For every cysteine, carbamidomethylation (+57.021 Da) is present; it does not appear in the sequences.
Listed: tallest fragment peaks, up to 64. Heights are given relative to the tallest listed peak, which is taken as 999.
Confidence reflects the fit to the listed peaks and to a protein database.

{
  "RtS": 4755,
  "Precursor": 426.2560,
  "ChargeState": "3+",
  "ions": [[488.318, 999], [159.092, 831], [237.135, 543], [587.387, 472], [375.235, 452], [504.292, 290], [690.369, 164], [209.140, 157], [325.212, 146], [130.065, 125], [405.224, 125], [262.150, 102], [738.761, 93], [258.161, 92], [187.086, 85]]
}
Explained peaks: 159.09 (immonium W); 209.14 (a2); 237.14 (b2); 262.15 (y2); 375.24 (y3); 405.22 (b4); 488.32 (y4); 504.29 (b5); 587.39 (y5); 690.37 (b6)
Putative peptide: HVPAVWVLLSR (very high, 99%)
Chemical formula: C61H97N17O13 | Calculated mass: 1275.7452 Da | Precursor error: +0.8 ppm | Cleavages seen: 7 of 10 | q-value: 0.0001 | From protein: Ribonuclease P protein subunit p25-like protein (Rpp25l, Q99JH1) | Location: 113-123 | Organism: Mus musculus | Observed mass: 1275.746 Da | Order taken from the database: H1-V2, P3-A4, S10-R11

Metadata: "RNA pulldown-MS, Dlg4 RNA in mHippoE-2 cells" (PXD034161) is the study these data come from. The analysed material came from Mus musculus. The sample: strain: mHippoE-2; material: hippocampal cell line lysate; extract: RNA pulldown, streptavidin-agarose, biotin elution. enzyme=trypsin. The instrument used was Q Exactive HF.